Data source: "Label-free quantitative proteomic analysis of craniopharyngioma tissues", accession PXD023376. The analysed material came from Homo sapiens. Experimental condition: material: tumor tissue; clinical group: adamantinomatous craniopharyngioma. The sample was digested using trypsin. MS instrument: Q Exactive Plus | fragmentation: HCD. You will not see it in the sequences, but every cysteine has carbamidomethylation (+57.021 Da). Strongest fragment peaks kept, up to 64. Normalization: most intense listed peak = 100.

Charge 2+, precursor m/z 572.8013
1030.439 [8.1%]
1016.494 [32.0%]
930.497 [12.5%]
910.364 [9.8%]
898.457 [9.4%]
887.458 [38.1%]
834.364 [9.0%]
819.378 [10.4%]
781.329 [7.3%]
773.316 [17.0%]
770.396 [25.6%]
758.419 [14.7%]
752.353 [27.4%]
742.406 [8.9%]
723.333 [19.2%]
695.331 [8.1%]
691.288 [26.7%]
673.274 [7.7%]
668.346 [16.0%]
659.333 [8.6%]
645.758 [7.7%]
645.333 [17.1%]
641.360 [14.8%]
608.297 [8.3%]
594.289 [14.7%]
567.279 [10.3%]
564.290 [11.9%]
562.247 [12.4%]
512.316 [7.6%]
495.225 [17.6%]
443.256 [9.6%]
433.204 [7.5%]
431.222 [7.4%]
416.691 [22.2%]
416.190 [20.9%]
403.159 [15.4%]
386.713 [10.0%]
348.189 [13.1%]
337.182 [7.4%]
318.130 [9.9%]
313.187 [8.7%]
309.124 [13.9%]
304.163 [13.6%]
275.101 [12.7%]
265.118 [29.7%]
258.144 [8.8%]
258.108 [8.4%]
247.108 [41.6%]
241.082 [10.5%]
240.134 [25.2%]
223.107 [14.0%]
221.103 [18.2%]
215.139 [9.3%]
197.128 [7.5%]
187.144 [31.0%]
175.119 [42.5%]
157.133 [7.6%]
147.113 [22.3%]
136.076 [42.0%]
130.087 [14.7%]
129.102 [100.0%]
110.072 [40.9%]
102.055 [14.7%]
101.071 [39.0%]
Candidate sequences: {"KEEINELNR": "very high"}
Mods: none
Theoretical neutral mass: 1143.5884 Da
Intensity explained: 18%
Bond coverage: 5 of 8
Measured neutral mass: 1143.588 Da
Order not shown by the fragments: N5-N8
Fragment annotation: 102.055 is imm. E, 175.119 is y1, 240.134 is b2-H2O, 258.144 is b2, 564.290 is prec-NH3++, 645.333 is y5, 758.419 is y6, 887.458 is y7, 1016.494 is y8